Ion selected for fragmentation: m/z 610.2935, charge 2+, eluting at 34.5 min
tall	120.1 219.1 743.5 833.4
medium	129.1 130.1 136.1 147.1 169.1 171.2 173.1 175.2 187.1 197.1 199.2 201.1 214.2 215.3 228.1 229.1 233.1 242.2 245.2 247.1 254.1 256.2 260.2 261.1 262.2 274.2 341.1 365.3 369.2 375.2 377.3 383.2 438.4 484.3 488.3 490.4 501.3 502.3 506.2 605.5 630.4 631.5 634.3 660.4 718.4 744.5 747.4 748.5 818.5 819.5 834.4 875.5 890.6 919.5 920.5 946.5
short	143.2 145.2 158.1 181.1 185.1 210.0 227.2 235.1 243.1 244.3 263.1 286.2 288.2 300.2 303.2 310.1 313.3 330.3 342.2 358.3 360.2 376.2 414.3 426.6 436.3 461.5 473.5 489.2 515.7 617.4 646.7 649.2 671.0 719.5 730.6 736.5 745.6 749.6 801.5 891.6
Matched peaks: 145.2 a2 | 158.1 y1-NH3 | 173.1 b2 | 175.2 y1 | 244.3 y2-H2O | 245.2 y2-NH3 | 256.2 b3-H2O | 262.2 y2 | 274.2 b3 | 303.2 y5^2 | 360.2 y3-NH3 | 369.2 b4-H2O | 377.3 y3 | 484.3 b5-H2O | 490.4 y4 | 605.5 y5 | 718.4 y6 | 719.5 y6 M+1 | 833.4 y7 | 834.4 y7 M+1 | 946.5 y8
Best candidate: DGTLDLDLDSR
Posterior probability: 0.99
PTMs: none
Calculated monoisotopic mass: 1218.5728 Da
Error: -0.3 ppm
Matched intensity: 25%
Bond coverage: 9 of 10
Source protein: Anthranilate synthase component 1 (trpE, Q44695)
Neutral mass: 1218.572 Da
Residues the ladder does not order: D1-G2

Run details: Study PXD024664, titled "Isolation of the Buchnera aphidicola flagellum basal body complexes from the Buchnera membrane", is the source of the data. Source species: Buchnera aphidicola str. APS (Acyrthosiphon pisum). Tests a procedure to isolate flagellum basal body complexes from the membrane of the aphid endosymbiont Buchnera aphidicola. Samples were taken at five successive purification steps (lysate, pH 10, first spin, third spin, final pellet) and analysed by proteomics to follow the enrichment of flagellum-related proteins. Recorded for this sample: strain: APS (symbiont of Acyrthosiphon pisum); material: Buchnera cells isolated from pea aphids; host: Acyrthosiphon pisum line LSR1, 4th instar. Proteolysis: trypsin. Instrument: Orbitrap Fusion. Expect fragment mass errors of up to 0.5 m/z.